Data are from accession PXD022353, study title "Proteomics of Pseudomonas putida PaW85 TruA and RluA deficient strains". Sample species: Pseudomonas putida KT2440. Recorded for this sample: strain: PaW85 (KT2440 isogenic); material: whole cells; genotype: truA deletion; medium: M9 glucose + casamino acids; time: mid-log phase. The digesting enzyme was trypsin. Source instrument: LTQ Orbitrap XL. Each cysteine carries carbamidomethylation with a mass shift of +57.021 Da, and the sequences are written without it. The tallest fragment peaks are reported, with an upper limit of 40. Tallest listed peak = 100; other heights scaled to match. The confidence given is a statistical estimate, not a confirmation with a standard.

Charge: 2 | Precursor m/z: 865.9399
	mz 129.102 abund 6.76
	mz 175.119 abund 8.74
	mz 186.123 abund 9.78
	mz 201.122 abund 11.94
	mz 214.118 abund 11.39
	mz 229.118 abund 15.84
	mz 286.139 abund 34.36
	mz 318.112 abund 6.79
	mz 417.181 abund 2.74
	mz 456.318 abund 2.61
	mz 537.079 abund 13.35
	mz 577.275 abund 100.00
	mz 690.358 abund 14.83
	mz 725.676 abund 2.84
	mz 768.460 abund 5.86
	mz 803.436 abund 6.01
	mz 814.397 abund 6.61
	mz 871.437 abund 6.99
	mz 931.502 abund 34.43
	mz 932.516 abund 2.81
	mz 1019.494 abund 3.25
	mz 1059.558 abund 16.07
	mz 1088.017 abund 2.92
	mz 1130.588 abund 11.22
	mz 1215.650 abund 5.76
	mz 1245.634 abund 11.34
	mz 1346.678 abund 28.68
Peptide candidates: {"DLGVTDAQGALIPAM[+15.9949]SR": "more likely than not", "DLGVTDAQGALIPSMSR": "less likely"}
The evidence is split between these peptides.
Fragment matches (best match):
577.275,y5
931.502,y9
286.139,b3
1346.678,y13
1059.558,y10
229.118,b2
690.358,y6
201.122,a2
1245.634,y12
1130.588,y11
175.119,y1
803.436,y7